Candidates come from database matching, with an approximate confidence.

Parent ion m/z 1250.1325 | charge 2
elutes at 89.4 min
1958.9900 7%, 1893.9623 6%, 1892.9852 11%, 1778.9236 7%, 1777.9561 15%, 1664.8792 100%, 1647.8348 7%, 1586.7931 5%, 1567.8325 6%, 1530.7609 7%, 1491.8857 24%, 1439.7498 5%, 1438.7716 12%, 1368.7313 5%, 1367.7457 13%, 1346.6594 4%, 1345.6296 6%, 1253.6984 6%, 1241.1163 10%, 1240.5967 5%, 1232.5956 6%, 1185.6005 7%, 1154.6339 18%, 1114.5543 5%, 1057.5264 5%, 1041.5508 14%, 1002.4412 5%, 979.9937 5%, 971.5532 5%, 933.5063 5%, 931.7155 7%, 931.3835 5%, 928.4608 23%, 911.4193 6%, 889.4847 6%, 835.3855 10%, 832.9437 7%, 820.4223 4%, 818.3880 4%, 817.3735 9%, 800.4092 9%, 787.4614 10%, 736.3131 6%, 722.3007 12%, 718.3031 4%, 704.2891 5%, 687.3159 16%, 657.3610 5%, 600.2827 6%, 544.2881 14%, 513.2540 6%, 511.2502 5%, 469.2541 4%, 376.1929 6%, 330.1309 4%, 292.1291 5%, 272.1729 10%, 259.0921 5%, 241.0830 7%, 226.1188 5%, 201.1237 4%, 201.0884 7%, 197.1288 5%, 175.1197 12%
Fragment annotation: 175.1197 y1 +R; 376.1929 y4 +GGS; 513.2540 y5 +H; 600.2827 y6 +S; 687.3159 y7 +S; 800.4092 y8 +I; 928.4608 y9 +Q; 1041.5508 y10 +I; 1154.6339 y11 +L; 1253.6984 y12 +V; 1367.7457 y13 +N; 1438.7716 y14 +A; 1567.8325 y15 +E; 1664.8792 y16 +P; 832.9437 y16²⁺; 1777.9561 y17 +L; 889.4847 y17²⁺; 1892.9852 y18 +D; 1114.5543 y21²⁺ +TSF; 722.3007 b7; 835.3855 b8 +L; 1345.6296 b13; 1647.8348 y16-NH3; 704.2891 b7-H2O; 817.3735 b8-H2O; 1241.1163 parent-H2O²⁺; 201.0884 internal EA; 201.1237 internal IS; 511.2502 internal PEANV
Match: VGDTSFDLPEANVLIQISSHGGSR
Probability correct: 99%
Mods: none
Chemical formula: C107H171N31O38
Calculated mass: 2498.2401 Da
Bonds covered: 17 of 23
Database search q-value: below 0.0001
Observed mass: 2498.250 Da
Order taken from the database: V1-D3, T4-F6, G21-S23

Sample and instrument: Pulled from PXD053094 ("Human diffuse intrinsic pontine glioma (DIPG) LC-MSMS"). Sample organism: Homo sapiens. Conditions of this sample: material: anti-Flag immunoprecipitate from whole-cell lysate; extract: Flag affinity pull-down, SDS-PAGE gel bands. For digestion, trypsin was used. The fragmentation method was HCD, and the measurements were made on Q Exactive HF.